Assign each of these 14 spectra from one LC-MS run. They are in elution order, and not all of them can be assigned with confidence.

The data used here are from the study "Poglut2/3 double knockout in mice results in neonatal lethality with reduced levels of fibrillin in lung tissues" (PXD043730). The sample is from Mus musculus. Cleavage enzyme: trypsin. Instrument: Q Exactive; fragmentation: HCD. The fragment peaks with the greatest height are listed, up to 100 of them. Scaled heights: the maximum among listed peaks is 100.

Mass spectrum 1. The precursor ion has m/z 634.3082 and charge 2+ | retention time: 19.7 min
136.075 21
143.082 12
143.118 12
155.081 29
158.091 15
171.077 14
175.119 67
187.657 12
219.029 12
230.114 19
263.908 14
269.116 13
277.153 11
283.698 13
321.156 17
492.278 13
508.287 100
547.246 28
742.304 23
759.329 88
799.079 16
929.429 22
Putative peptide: RSSSEPDVAYR at M+1
Certainty: 80%
Runners-up: anything else (confidence 20%)
Peaks accounted for:
175.119 → y1 +R
508.287 → y4 +VAY
547.246 → b5
759.329 → b7 +PD
929.429 → b9 +VA
158.091 → y1-NH3
321.156 → y2-NH3
742.304 → b7-NH3
136.075 → imm Y

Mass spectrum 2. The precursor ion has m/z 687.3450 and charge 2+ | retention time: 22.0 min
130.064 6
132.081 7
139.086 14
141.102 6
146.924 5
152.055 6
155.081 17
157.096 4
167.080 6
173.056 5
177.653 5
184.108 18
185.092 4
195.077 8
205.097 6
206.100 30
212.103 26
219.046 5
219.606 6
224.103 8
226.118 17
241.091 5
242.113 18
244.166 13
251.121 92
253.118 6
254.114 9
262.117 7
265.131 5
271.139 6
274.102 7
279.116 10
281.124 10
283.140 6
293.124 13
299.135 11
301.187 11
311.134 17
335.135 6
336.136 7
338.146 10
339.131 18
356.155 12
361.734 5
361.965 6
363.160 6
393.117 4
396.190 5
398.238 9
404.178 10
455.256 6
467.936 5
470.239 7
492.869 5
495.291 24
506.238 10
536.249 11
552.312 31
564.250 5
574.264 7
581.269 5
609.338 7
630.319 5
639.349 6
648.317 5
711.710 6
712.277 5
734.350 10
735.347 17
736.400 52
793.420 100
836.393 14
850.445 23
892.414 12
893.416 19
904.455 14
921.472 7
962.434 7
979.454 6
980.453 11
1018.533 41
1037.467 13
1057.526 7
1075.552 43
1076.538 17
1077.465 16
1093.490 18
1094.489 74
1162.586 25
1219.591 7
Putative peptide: (cam)-GPSGPQGPSGPPGPK
Certainty: 80%
Runners-up: anything else (confidence 20%)
Peaks accounted for:
244.166 → y2 +PK
301.187 → y3 +G
398.238 → y4 +P
495.291 → y5 +P
552.312 → y6 +G
639.349 → y7 +S
736.400 → y8 +P
793.420 → y9 +G
921.472 → y10 +Q
1018.533 → y11 +P
1075.552 → y12 +G
1162.586 → y13 +S
630.319 → y14 2+ +P
212.103 → b2 +(cam)-GP
299.135 → b3 +S
356.155 → b4 +G
581.269 → b6 +PQ
735.347 → b8 +GP
904.455 → y10-NH3
281.124 → b3-H2O
338.146 → b4-H2O
184.108 → a2
271.139 → a3
155.081 → int GP
157.096 → int PS-CO
167.080 → int PS-H2O
185.092 → int PS
224.103 → int PSG-H2O
226.118 → int PQ
242.113 → int PSG
283.140 → int GPQ

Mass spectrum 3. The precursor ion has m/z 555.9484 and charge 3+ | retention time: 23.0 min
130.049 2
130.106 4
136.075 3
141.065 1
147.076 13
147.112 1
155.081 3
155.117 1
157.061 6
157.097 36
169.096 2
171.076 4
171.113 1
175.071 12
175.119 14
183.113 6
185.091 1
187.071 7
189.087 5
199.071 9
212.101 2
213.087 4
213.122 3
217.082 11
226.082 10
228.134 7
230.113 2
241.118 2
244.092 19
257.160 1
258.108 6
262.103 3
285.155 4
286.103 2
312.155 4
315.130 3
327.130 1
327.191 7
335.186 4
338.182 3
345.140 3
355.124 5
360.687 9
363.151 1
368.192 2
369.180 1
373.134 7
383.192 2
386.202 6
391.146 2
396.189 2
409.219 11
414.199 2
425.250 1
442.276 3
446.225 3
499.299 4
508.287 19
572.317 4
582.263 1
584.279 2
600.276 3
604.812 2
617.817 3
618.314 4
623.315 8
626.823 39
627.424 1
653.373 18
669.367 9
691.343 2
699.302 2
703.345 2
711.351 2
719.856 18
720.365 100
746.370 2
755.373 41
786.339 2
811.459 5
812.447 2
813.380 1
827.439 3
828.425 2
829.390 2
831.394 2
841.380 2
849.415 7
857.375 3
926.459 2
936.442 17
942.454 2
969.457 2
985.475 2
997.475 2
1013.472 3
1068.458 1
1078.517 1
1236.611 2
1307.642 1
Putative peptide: no confident match

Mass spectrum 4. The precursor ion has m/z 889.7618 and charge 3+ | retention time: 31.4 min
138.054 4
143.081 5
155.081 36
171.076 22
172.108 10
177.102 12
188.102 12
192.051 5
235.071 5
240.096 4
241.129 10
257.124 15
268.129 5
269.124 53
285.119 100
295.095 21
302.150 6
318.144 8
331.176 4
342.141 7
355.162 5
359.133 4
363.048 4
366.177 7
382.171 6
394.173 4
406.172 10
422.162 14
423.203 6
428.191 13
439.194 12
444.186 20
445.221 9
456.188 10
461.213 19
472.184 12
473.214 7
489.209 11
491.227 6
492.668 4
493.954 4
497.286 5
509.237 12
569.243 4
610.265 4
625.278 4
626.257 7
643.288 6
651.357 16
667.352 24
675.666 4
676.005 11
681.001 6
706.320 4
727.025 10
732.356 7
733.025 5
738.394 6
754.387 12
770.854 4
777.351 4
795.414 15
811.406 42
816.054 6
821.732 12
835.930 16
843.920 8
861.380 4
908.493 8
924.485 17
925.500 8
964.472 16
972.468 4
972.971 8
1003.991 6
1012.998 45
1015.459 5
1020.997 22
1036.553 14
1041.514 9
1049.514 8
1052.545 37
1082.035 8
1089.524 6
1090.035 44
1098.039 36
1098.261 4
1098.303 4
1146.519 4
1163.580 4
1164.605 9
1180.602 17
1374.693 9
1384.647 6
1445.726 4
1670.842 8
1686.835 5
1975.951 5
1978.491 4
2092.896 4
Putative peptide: GFP(ox)GNPGPPGSP(ox)GAAGHQGAIGSP(ox)GPAGPR
Certainty: 30%
Runners-up: GFPGNP(ox)GPPGSP(ox)GAAGHQGAIGSP(ox)GPAGPR (confidence 20%); GFP(ox)GNPGPP(ox)GSPGAAGHQGAIGSP(ox)GPAGPR (confidence 15%); GFPGNP(ox)GPP(ox)GSPGAAGHQGAIGSP(ox)GPAGPR (confidence 10%); anything else (confidence 25%)
The site of the modification is ambiguous.
Peaks accounted for (best match):
497.286 → y5
667.352 → y7 +P(ox)G
754.387 → y8 +S
811.406 → y9 +G
924.485 → y10 +I
1052.545 → y12 +GA
1180.602 → y13 +Q
1374.693 → y15 +GH
1445.726 → y16 +A
1686.835 → y19 +P(ox)GA
843.920 → y19 2+
964.472 → y22 2+ +PGS
1012.998 → y23 2+ +P
1041.514 → y24 2+ +G
1090.035 → y25 2+ +P
821.732 → y28 3+ +P(ox)GN
318.144 → b3 +GFP(ox)
489.209 → b5 +GN
643.288 → b7 +PG
1163.580 → y13-NH3
1003.991 → y23-H2O 2+
472.184 → b5-NH3
569.243 → b6-NH3
625.278 → b7-H2O
626.257 → b7-NH3
177.102 → a2
461.213 → a5
257.124 → int QGA
268.129 → int P(ox)GP
269.124 → int GNP
285.119 → int P(ox)GN
355.162 → int PGSP(ox)
366.177 → int NPGP
382.171 → int P(ox)GNP
439.194 → int P(ox)GNPG
509.237 → int PPGSP(ox)G

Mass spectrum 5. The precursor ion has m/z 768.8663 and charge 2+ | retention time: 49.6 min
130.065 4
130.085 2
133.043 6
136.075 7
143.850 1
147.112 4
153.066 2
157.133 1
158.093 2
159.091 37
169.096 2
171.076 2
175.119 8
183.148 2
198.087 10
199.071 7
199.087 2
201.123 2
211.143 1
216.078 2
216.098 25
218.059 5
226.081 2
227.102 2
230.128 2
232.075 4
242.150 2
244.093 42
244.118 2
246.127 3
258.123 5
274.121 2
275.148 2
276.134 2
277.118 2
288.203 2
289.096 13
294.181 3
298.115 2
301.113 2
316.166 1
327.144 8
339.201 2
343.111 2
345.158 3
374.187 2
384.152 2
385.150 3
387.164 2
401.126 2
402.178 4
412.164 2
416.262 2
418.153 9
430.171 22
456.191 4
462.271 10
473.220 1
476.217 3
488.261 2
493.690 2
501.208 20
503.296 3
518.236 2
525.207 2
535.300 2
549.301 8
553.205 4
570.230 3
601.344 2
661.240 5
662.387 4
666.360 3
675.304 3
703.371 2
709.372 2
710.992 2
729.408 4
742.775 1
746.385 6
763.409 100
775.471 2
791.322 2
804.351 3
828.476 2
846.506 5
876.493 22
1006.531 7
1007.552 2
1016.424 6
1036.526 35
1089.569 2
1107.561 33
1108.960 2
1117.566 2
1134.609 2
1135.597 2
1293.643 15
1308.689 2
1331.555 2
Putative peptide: (cam)-GEWAC(cam)IPYSQLR
Certainty: 70%
Runners-up: anything else (confidence 30%)
Peaks accounted for:
175.119 → y1 +R
288.203 → y2 +L
416.262 → y3 +Q
503.296 → y4 +S
666.360 → y5 +Y
763.409 → y6 +P
876.493 → y7 +I
1036.526 → y8 +C(cam)
1107.561 → y9 +A
1293.643 → y10 +W
244.093 → b2 +(cam)-GE
430.171 → b3 +W
501.208 → b4 +A
661.240 → b5 +C(cam)
158.093 → y1-NH3
746.385 → y6-NH3
226.081 → b2-H2O
412.164 → b3-H2O
1016.424 → b8-H2O
216.098 → a2
402.178 → a3
183.148 → int IP-CO
211.143 → int IP
230.128 → int WA-CO
232.075 → int AC(cam)
242.150 → int QL
246.127 → int C(cam)I-CO
258.123 → int WA
274.121 → int C(cam)I
345.158 → int AC(cam)I
387.164 → int EWA
418.153 → int WAC(cam)
476.217 → int PYSQ
133.043 → imm C(cam)
136.075 → imm Y
159.091 → imm W

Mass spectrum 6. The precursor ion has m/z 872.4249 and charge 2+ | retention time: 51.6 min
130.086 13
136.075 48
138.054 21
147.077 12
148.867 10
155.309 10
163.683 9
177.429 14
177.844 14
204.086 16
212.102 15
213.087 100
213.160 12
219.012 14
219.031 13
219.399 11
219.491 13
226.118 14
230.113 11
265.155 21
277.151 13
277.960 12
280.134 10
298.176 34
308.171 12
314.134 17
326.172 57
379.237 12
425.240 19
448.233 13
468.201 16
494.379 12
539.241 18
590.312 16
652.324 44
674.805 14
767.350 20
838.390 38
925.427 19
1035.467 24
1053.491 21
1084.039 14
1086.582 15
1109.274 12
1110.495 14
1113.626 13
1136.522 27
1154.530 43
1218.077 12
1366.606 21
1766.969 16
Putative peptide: GIHC(cam)AIDASQTPDIVF
Certainty: 99%
Peaks accounted for:
265.155 → y2 +VF
590.312 → y5 +PDI
308.171 → b3 +GIH
468.201 → b4 +C(cam)
539.241 → b5 +A
652.324 → b6 +I
767.350 → b7 +D
838.390 → b8 +A
925.427 → b9 +S
1053.491 → b10 +Q
1154.530 → b11 +T
1366.606 → b13 +PD
1035.467 → b10-H2O
1136.522 → b11-H2O
674.805 → b13-H2O 2+
314.134 → int TPD
326.172 → int PDI
425.240 → int PDIV

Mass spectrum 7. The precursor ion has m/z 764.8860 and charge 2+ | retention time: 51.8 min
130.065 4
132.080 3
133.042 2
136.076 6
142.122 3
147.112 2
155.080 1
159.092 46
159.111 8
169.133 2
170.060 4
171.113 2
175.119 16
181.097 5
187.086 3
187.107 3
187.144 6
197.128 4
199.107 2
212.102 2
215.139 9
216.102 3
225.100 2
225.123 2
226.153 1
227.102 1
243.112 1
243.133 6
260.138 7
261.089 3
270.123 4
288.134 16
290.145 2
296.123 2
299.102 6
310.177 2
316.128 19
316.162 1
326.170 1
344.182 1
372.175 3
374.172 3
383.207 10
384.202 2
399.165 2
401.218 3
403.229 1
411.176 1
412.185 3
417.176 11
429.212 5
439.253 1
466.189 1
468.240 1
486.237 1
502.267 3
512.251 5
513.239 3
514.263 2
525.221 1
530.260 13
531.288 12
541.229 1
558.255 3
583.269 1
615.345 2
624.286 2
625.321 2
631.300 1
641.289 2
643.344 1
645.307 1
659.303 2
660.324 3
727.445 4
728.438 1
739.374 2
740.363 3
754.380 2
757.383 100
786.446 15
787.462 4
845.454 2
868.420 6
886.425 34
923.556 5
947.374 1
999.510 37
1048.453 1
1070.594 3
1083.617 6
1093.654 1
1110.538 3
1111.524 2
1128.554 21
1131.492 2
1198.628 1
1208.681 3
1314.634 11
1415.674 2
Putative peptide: ITWELEPEGALDR
Certainty: 99%
Peaks accounted for:
175.119 → y1 +R
290.145 → y2 +D
403.229 → y3 +L
531.288 → y5 +GA
660.324 → y6 +E
757.383 → y7 +P
886.425 → y8 +E
999.510 → y9 +L
1128.554 → y10 +E
1314.634 → y11 +W
1415.674 → y12 +T
215.139 → b2 +IT
401.218 → b3 +W
530.260 → b4 +E
643.344 → b5 +L
514.263 → y5-NH3
739.374 → y7-H2O
740.363 → y7-NH3
868.420 → y8-H2O
1110.538 → y10-H2O
1111.524 → y10-NH3
197.128 → b2-H2O
383.207 → b3-H2O
512.251 → b4-H2O
754.380 → b6-H2O
187.144 → a2
502.267 → a4
615.345 → a5
199.107 → int EP-CO
225.123 → int EL-H2O
227.102 → int EP
243.133 → int EL
260.138 → int TW-CO
270.123 → int TW-H2O
288.134 → int TW
316.128 → int WE
372.175 → int ELE
399.165 → int TWE-H2O
417.176 → int TWE
429.212 → int WEL
558.255 → int WELE
583.269 → int PEGALD
159.092 → imm W

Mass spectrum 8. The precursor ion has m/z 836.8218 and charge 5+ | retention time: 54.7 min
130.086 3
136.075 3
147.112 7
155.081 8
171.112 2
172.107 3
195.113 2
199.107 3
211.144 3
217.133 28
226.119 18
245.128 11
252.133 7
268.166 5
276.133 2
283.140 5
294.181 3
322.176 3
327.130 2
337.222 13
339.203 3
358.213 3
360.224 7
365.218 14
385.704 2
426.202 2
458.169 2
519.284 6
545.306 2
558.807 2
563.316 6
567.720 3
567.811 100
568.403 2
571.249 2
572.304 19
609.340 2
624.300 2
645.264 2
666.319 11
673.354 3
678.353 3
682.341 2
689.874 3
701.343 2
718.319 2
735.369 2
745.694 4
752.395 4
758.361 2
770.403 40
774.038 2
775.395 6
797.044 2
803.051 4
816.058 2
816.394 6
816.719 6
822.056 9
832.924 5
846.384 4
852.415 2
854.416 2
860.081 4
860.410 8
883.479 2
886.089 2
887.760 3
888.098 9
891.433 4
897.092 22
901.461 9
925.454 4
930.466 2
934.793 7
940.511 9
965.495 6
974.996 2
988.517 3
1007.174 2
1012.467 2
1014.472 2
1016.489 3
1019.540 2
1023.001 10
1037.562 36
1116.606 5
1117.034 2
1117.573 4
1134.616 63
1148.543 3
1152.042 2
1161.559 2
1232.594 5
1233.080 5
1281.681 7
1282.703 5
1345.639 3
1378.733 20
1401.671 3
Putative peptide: EAPRPDYLLRPC(cam)PVHQN(deam)GMSSGPQLPFPPGLPTPDNVK
Certainty: 98%
Peaks accounted for:
147.112 → y1 +K
360.224 → y3 +NV
572.304 → y5 +PD
673.354 → y6 +T
770.403 → y7 +P
385.704 → y7 2+
883.479 → y8 +L
940.511 → y9 +G
1037.562 → y10 +P
519.284 → y10 2+
1134.616 → y11 +P
567.811 → y11 2+
1281.681 → y12 +F
1378.733 → y13 +P
689.874 → y13 2+
666.319 → b6
832.924 → b14 2+
901.461 → b15 2+ +H
965.495 → b16 2+ +Q
1023.001 → b17 2+ +N(deam)
682.341 → b17 3+
701.343 → b18 3+ +G
1117.034 → b19 2+ +M
774.038 → b20 3+ +S
803.051 → b21 3+ +S
1232.594 → b22 2+ +G
822.056 → b22 3+
854.416 → b23 3+ +P
897.092 → b24 3+ +Q
1401.671 → b25 2+ +L
934.793 → b25 3+
130.086 → y1-NH3
752.395 → y7-H2O
1019.540 → y10-H2O
1116.606 → y11-H2O
1117.573 → y11-NH3
558.807 → y11-H2O 2+
925.454 → b8-NH3
1152.042 → b20-NH3 2+
155.081 → int GP
171.112 → int GL
195.113 → int PP
199.107 → int PT
211.144 → int LP
217.133 → int PF-CO
226.119 → int PQ
245.128 → int PF
252.133 → int PPG
268.166 → int PGL
283.140 → int GPQ
327.130 → int PDN
339.203 → int PQL
358.213 → int LPF
365.218 → int PPGL
563.316 → int PPGLPT
609.340 → int PFPPGL
624.300 → int PTPDNV
136.075 → imm Y

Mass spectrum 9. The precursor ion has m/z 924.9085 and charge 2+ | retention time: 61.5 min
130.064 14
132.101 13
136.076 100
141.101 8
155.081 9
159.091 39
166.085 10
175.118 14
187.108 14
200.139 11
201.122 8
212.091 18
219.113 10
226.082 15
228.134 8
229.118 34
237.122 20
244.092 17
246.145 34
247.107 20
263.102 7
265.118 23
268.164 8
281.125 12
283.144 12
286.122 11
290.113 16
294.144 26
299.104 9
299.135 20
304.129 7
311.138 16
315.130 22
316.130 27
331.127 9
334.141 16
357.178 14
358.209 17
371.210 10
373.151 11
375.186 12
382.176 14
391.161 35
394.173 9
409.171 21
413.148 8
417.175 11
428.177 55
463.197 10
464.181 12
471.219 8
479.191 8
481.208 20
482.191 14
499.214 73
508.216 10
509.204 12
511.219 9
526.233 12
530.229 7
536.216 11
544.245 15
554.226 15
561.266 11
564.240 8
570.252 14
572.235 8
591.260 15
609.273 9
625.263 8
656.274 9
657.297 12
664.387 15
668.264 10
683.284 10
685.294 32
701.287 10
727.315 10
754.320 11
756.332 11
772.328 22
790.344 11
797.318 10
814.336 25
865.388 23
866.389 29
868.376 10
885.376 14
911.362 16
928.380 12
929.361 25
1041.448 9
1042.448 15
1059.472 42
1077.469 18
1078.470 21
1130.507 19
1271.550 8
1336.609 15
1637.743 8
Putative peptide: GSYTYFAPSNEAWENL
Certainty: 99%
Peaks accounted for:
132.101 → y1 +L
246.145 → y2 +N
375.186 → y3 +E
561.266 → y4 +W
1059.472 → y9
1130.507 → y10 +A
409.171 → b4
572.235 → b5 +Y
790.344 → b7 +FA
228.134 → y2-H2O
229.118 → y2-NH3
357.178 → y3-H2O
544.245 → y4-NH3
1042.448 → y9-NH3
290.113 → b3-H2O
391.161 → b4-H2O
554.226 → b5-H2O
701.287 → b6-H2O
772.328 → b7-H2O
281.125 → int PSN-H2O
299.135 → int PSN
315.130 → int NEA
331.127 → int SNE
382.176 → int YFA
428.177 → int PSNE
499.214 → int PSNEA
685.294 → int PSNEAW
136.076 → imm Y
159.091 → imm W

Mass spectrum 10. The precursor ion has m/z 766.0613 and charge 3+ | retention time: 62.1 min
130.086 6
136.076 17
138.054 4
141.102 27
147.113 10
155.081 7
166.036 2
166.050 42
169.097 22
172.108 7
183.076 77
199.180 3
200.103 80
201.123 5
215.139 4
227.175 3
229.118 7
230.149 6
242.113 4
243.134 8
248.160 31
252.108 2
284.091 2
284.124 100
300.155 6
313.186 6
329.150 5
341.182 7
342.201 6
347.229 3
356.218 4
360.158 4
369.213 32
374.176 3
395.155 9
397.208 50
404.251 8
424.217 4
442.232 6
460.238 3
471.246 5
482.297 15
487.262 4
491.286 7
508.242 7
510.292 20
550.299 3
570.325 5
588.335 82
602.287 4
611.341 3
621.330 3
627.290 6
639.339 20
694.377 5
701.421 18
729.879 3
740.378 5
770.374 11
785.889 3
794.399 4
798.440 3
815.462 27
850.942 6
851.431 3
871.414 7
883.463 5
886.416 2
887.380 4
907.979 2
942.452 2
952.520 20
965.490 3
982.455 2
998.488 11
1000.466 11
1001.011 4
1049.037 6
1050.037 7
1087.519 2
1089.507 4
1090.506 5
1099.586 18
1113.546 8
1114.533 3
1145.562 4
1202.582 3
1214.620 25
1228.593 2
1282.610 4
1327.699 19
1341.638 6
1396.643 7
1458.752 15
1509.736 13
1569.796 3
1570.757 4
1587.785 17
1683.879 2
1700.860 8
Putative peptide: AQPADLLEMLDFHNLPSGVTK
Certainty: 99%
Peaks accounted for:
147.113 → y1 +K
248.160 → y2 +T
347.229 → y3 +V
404.251 → y4 +G
491.286 → y5 +S
588.335 → y6 +P
701.421 → y7 +L
815.462 → y8 +N
952.520 → y9 +H
1099.586 → y10 +F
550.299 → y10 2+
1214.620 → y11 +D
1327.699 → y12 +L
1458.752 → y13 +M
729.879 → y13 2+
1587.785 → y14 +E
794.399 → y14 2+
1700.860 → y15 +L
850.942 → y15 2+
1049.037 → y19 2+
200.103 → b2 +AQ
130.086 → y1-NH3
230.149 → y2-H2O
570.325 → y6-H2O
798.440 → y8-NH3
1570.757 → y14-NH3
785.889 → y14-NH3 2+
183.076 → b2-NH3
172.108 → a2
141.102 → int PA-CO
169.097 → int PA
199.180 → int LL-CO
201.123 → int VT
215.139 → int LE-CO
227.175 → int LL
229.118 → int DL
242.113 → int PSG
243.134 → int LE
252.108 → int HN
284.124 → int PAD
300.155 → int ADL
341.182 → int PSGV
342.201 → int DLL
356.218 → int LLE
360.158 → int MLD
374.176 → int LEM
397.208 → int PADL
442.232 → int PSGVT
471.246 → int DLLE
487.262 → int LLEM
510.292 → int PADLL
639.339 → int PADLLE

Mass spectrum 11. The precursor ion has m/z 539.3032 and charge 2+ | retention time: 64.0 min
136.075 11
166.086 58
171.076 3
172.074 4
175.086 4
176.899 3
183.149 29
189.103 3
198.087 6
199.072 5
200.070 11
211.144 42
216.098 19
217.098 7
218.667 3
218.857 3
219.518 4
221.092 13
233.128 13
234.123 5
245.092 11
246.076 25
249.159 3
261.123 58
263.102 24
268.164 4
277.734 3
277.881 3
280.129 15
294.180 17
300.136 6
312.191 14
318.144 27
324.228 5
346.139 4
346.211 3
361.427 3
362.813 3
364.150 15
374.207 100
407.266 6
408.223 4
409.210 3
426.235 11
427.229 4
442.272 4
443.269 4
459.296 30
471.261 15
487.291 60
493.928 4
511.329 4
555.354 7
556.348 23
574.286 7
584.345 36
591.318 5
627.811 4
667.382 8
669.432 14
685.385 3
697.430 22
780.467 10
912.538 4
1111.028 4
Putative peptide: IPYLPITNF
Certainty: 99%
Peaks accounted for:
166.086 → y1 +F
280.129 → y2 +N
591.318 → y5 +PIT
211.144 → b2 +IP
374.207 → b3 +Y
487.291 → b4 +L
584.345 → b5 +P
697.430 → b6 +I
263.102 → y2-NH3
364.150 → y3-NH3
574.286 → y5-NH3
780.467 → b7-H2O
183.149 → a2
346.211 → a3
459.296 → a4
556.348 → a5
669.432 → a6
198.087 → int TN-H2O
216.098 → int TN
233.128 → int PY-CO
261.123 → int PY
294.180 → int PIT-H2O
312.191 → int PIT
324.228 → int LPI
426.235 → int PITN
471.261 → int PYLP
136.075 → imm Y

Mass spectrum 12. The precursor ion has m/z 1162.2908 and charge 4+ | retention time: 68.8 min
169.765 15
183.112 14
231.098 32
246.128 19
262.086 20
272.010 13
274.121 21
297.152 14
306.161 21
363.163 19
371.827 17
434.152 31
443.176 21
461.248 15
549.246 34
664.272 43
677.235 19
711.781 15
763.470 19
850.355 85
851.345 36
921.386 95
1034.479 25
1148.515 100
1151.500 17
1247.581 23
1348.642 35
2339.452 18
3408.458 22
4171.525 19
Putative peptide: C(cam)IC(cam)NEGYTGIDC(cam)SEVSPPKDLIVTEVTEETVNLAWDNEMR at M+2
Certainty: 90%
Peaks accounted for:
306.161 → y2 +MR
549.246 → y4 +NE
664.272 → y5 +D
850.355 → y6 +W
921.386 → y7 +A
1034.479 → y8 +L
1148.515 → y9 +N
1247.581 → y10 +V
1348.642 → y11 +T
274.121 → b2 +C(cam)I
434.152 → b3 +C(cam)
677.235 → b5 +NE
246.128 → a2
231.098 → int TE

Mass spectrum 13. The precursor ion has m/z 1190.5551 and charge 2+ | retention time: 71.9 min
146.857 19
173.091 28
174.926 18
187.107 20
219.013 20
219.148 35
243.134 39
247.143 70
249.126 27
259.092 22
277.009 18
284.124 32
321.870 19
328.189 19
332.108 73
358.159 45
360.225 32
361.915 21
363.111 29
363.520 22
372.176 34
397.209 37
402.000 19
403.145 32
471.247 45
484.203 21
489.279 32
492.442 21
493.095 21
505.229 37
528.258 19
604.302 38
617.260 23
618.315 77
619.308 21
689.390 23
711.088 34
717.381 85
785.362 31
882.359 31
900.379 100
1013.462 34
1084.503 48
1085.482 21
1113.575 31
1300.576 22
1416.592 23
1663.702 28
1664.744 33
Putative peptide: FVIEEVPGELMQEDLATDDVM
Certainty: 85%
Runners-up: anything else (confidence 15%)
Peaks accounted for:
249.126 → y2 +VM
1663.702 → y15
247.143 → b2 +FV
360.225 → b3 +I
489.279 → b4 +E
618.315 → b5 +E
717.381 → b6 +V
1113.575 → b10
219.148 → a2
689.390 → a6
284.124 → int PGE
332.108 → int TDD
358.159 → int EEV
372.176 → int IEE
397.209 → int PGEL
403.145 → int ATDD
471.247 → int VIEE

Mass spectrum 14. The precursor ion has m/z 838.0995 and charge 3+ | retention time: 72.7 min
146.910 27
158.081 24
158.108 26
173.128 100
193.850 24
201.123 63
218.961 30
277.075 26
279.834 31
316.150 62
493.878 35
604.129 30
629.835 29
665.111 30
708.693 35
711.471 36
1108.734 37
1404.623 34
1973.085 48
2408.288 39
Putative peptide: no reliable match